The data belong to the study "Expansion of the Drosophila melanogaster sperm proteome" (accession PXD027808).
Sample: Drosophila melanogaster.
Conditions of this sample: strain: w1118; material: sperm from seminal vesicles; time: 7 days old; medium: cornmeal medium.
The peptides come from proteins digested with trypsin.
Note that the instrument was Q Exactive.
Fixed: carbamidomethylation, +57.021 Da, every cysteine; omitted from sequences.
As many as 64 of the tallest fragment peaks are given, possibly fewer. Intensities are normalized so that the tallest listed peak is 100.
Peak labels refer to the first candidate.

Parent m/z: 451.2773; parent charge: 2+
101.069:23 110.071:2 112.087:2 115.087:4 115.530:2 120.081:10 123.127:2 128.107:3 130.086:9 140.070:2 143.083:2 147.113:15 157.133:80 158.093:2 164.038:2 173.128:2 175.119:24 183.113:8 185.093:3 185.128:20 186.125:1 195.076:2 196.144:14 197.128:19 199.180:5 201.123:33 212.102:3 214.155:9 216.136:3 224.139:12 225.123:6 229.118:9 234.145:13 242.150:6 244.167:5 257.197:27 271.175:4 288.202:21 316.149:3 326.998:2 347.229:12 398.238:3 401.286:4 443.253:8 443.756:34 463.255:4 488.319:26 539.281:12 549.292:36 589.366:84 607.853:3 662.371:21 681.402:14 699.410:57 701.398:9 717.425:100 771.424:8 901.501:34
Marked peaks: y6 at 717.425 | y5 at 589.366 | a2 at 157.133 | y6-18 at 699.410 | internal SI at 201.123 | y4 at 488.319 | y1 at 175.119 | Imm-Q at 101.069 | y2 at 288.202 | b2 at 185.128 | internal LQ-28 at 214.155 | internal SI-18 at 183.113 | internal LQ at 242.150 | y2-17 at 271.175 | y3 at 401.286 | y1-17 at 158.093 | internal SI-28 at 173.128 | Imm-R-17 at 112.087
Possible sequences: {"ALQTSILR": "99%"}
Molecular formula: C39H72N12O12
Mass error: +0.9 ppm
Bonds covered: 6 of 7
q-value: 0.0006
Neutral mass: 900.540 Da
Residues whose order the peaks leave open: A1-L2